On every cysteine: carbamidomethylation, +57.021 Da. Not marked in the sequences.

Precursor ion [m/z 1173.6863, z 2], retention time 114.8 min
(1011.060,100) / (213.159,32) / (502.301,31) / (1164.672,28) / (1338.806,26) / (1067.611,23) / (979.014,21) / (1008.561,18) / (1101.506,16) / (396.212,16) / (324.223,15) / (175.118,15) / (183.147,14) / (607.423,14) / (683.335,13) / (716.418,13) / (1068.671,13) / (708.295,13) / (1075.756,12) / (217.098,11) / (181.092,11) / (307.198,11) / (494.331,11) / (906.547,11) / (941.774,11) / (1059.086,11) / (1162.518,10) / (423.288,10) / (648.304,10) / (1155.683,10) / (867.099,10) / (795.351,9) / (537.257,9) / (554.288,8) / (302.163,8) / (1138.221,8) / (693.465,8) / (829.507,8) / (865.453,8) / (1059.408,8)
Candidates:
#1 VLLPIANGTEPIEAVITIDVLR (prob. 0.90)
Mods: none; Formula: C107H184N26O32; Bonds covered: 9 of 21; Protein match: DJ-1/PfpI domain-containing protein (L484_018673, W9S9W0); Residues: 8-29; Observed mass: 2345.358 Da; Order not fixed by the main ion series: V1-L2, I5-A6, N7-E10, P11-V15, T17-I18, D19-L21
Peak assignments: 175.118: y_1, 213.159: b_2, 423.288: b_4, 502.301: y_4, 554.288: internal PIANGT, 607.423: b_6, 716.418: y_6, 829.507: y_7, 1008.561: b_10, 1011.060: y_19 2+, 1059.086: y_20-NH3 2+, 1067.611: y_20 2+, 1164.672: parent-H2O 2+, 1338.806: y_12

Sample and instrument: The sample was sourced from Morus alba. The sample: material: suspension culture cells; extract: total protein, phenol extraction, tryptic digest; treatment: control (unelicited); time: 24 h. Proteins were digested with trypsin. Fragmentation was carried out by CID, with 6550 iFunnel Q-TOF LC/MS as the instrument.